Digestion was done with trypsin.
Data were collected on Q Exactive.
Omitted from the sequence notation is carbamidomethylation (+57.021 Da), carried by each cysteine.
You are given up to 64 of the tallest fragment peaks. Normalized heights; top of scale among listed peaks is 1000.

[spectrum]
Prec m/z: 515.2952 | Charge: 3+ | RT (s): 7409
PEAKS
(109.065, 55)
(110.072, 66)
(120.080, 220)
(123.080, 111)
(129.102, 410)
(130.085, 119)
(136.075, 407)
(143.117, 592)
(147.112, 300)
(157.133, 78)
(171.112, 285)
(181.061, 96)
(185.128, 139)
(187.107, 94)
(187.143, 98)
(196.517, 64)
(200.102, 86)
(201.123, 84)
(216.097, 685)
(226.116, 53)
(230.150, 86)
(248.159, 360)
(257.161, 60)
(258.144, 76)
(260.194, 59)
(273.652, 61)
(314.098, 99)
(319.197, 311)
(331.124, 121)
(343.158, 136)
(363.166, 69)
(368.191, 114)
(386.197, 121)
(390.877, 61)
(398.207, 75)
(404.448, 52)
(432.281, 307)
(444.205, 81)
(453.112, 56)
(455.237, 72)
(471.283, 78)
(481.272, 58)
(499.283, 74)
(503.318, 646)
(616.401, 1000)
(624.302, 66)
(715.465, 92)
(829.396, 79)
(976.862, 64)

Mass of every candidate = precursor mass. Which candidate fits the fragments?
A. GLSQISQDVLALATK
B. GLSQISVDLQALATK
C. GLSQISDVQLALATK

Candidate A: GLSQISQDVLALATK. b and y ions with a match: 12 for A, 9 for B and 10 for C.

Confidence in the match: 0.99
What each peak is: y1 (147.112); y2 (248.159); y3 (319.197); y4 (432.281); y5 (503.318); y6 (616.401); y7 (715.465); b2 (171.112); b3 (258.144); b4 (386.197); b5 (499.283); b8 (829.396); y1-H2O (129.102); y1-NH3 (130.085); b4-H2O (368.191); b5-H2O (481.272); a2 (143.117); a3 (230.150); int. LA-CO (157.133); int. LA (185.128); int. LS (201.123); int. SQ (216.097); int. SQD (331.124); int. QDV (343.158); int. ISQD (444.205)